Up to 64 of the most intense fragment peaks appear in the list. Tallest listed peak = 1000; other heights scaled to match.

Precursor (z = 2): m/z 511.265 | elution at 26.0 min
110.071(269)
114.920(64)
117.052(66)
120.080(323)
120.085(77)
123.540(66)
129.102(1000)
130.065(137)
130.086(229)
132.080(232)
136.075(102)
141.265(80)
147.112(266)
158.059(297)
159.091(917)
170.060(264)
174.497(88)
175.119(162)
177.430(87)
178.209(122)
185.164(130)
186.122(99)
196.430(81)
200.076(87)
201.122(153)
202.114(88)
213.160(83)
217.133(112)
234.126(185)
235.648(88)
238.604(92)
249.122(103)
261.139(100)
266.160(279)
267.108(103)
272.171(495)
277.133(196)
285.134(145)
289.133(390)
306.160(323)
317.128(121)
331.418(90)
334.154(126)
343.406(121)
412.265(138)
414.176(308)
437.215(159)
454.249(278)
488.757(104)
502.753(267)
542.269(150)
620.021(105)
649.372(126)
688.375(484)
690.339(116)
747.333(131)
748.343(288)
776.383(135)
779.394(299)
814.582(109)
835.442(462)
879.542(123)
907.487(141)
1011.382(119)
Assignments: 147.112 (y1), 412.265 (y3), 688.375 (y5), 835.442 (y6), 334.154 (b2), 129.102 (y1-H2O), 130.086 (y1-NH3), 306.160 (a2), 502.753 (prec-NH3++), 414.176 (int(FEH)), 542.269 (int(FEHK)), 110.071 (imm(H)), 120.080 (imm(F)), 159.091 (imm(W))
Candidates, best first:
1) WFFEHKK (confidence 95%)
Mods: none | Chemical formula: C52H68N12O10 | Monoisotopic mass: 1020.5181 Da | Explained intensity: 41% | Bond coverage: 4 of 6 | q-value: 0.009 | Protein: Ribonuclease, Rne/Rng family (Fjoh_1532, A5FJP9)

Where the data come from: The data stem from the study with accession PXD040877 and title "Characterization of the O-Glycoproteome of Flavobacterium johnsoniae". Source organism: Flavobacterium johnsoniae UW101. Sample details: strain: UW101; extract: SDS-PAGE gel bands, trypsin digest. The protein sample was treated with trypsin for digestion. Tandem mass spectra were obtained on Orbitrap Fusion Lumos.